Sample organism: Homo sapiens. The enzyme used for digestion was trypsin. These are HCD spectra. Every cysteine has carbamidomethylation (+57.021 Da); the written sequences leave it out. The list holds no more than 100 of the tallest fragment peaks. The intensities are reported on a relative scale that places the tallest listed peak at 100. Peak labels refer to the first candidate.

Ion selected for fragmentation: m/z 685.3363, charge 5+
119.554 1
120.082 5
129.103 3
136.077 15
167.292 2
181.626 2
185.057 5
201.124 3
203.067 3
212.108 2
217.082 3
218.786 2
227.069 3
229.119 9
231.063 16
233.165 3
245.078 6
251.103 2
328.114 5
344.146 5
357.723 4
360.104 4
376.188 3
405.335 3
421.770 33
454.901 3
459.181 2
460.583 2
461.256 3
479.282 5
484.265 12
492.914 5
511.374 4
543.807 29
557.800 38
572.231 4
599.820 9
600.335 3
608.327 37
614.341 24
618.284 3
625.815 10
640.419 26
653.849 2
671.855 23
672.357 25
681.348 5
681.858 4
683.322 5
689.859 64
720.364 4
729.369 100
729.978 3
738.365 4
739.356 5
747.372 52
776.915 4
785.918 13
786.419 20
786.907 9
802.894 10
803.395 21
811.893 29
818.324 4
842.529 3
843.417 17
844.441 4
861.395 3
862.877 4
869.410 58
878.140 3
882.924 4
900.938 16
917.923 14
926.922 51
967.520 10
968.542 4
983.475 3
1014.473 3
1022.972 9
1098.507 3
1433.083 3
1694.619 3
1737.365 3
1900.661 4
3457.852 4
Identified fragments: [(842.53, "y7"), (421.77, "y7^2+"), (479.28, "y8^2+ +D"), (543.81, "y9^2+ +E"), (608.33, "y10^2+ +E"), (689.86, "y11^2+ +Y"), (747.37, "y12^2+ +D"), (811.89, "y13^2+ +E"), (869.41, "y14^2+ +D"), (926.92, "y15^2+ +D"), (618.28, "y15^3+"), (511.37, "b4"), (640.42, "b5 +E"), (967.52, "b8 +PDD"), (484.27, "b8^2+"), (557.80, "b9^2+ +F"), (614.34, "b10^2+ +L"), (671.86, "b11^2+ +D"), (729.37, "b12^2+ +D"), (785.92, "b13^2+ +L"), (843.42, "b14^2+ +D"), (900.94, "b15^2+ +D"), (1022.97, "b17^2+ +ED"), (129.10, "y1-H2O"), (681.35, "y11-NH3^2+"), (738.37, "y12-H2O^2+"), (802.89, "y13-H2O^2+"), (917.92, "y15-H2O^2+"), (720.36, "b12-H2O^2+"), (201.12, "LD-CO internal"), (203.07, "DD-CO internal"), (217.08, "DT internal"), (227.07, "DE-H2O internal"), (229.12, "LD internal"), (231.06, "DD internal"), (245.08, "DE internal"), (328.11, "PDD internal"), (344.15, "LDD internal"), (360.10, "DDE internal"), (376.19, "DFL internal"), (120.08, "immonium F"), (136.08, "immonium Y"), (672.36, "b11^2+ isotope"), (786.42, "b13^2+ isotope")]
Potential peptides:
1. KRILEPDDFLDDLDDEDYEEDTPKRRGK - 99%
Molecular formula: C146H228N40O55; Theoretical neutral mass: 3421.6274 Da; Mass error: +5.2 ppm; Share of listed intensity explained: 83%; Bond coverage: 16 of 27; Source protein: Zinc finger protein ubi-d4 (DPF2, Q92785); Protein positions: 155-182; Measured neutral mass: 3421.645 Da